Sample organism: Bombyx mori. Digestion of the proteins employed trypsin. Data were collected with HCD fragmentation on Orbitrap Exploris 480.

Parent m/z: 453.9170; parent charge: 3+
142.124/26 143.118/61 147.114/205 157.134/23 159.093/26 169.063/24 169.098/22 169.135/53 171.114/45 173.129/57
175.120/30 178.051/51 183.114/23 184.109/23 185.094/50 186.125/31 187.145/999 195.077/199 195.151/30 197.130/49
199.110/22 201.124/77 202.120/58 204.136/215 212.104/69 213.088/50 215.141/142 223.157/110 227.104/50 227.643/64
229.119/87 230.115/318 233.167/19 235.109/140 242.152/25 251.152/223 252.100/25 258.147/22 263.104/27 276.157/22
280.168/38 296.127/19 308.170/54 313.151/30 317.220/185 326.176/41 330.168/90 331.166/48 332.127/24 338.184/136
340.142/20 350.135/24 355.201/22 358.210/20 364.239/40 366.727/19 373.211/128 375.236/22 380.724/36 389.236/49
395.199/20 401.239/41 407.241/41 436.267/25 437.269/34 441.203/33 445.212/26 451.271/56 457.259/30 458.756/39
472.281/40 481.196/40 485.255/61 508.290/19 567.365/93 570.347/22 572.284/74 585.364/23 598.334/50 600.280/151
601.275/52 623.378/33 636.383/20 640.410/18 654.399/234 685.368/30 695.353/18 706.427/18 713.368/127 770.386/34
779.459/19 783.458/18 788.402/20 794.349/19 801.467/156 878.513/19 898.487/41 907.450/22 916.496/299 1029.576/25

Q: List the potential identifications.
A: {"TQTLDFSLHIGK": "99%"}

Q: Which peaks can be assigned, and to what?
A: y1 147.114; y2 204.136; y3 317.220; y4++ 227.643; y5 567.365; y6 654.399; y7 801.467; y7++ 401.239; y8 916.496; y8++ 458.756; y9 1029.576; b2 230.115; b3 331.166; y2-H2O 186.125; y4-H2O 436.267; y6-H2O 636.383; y7-H2O 783.458; y8-H2O 898.487; b2-H2O 212.104; b2-NH3 213.088; b3-H2O 313.151; a2 202.120; int. TLD 330.168; int. DFS-H2O 332.127; int. SLH 338.184; int. DFS 350.135; int. LHI 364.239; int. SLHI 451.271; int. FSLH 485.255

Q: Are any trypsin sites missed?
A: Missed sites: 0.